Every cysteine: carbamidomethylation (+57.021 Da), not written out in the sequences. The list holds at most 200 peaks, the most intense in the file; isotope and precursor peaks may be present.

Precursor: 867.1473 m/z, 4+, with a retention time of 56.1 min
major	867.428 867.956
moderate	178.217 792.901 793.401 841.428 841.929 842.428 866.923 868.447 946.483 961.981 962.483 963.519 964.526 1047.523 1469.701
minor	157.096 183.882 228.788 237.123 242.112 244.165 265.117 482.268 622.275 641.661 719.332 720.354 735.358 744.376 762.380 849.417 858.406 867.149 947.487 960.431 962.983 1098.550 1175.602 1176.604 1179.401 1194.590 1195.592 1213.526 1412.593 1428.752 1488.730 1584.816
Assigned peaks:
ion	m/z
PGS internal	242.112
y2	244.165
y8++	482.268
y18+++	641.661
y13++	744.376
y14++	792.901
y14++ M+1	793.401
y15++	841.428
y15++ M+1	841.929
y15++ M+2	842.428
p++++	867.149
y18++	961.981
y18++ M+1	962.483
y18++ M+2	962.983
y8	963.519
y8 M+1	964.526
y10	1175.602
y10 M+1	1176.604
Best hit: YSSSVSEQDSGLDGMPGSPPPSQPDPEHLDKPK
Conf.: 0.90
Mods: none | Theoretical neutral mass: 3464.5678 Da | Precursor mass error: -2.2 ppm | Intensity explained: 34% | Protein: SAM and SH3 domain-containing protein 1 (SASH1, O94885) | Position in protein: 469-501 | Precursor neutral mass: 3464.560 Da | Order not fixed by the main ion series: Y1-M15, P16-S18, P21-Q23, P24-D25, P26-K31, P32-K33
Likely also present: TYSTSFTPMYHAVTK, 2+, precursor 867.41. Ions: b2 265.117, y8 946.483, y9 1047.523, y10 1194.590, y13 1469.701

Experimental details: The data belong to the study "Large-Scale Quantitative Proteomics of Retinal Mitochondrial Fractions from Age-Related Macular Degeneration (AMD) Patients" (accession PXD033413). The specimen is from Homo sapiens. Recorded for this sample: material: retinal pigment epithelium, organelle-enriched fraction; clinical group: no AMD (Minnesota Grading System stage 1). The protease used was trypsin. The peptides were measured on Orbitrap Fusion Lumos.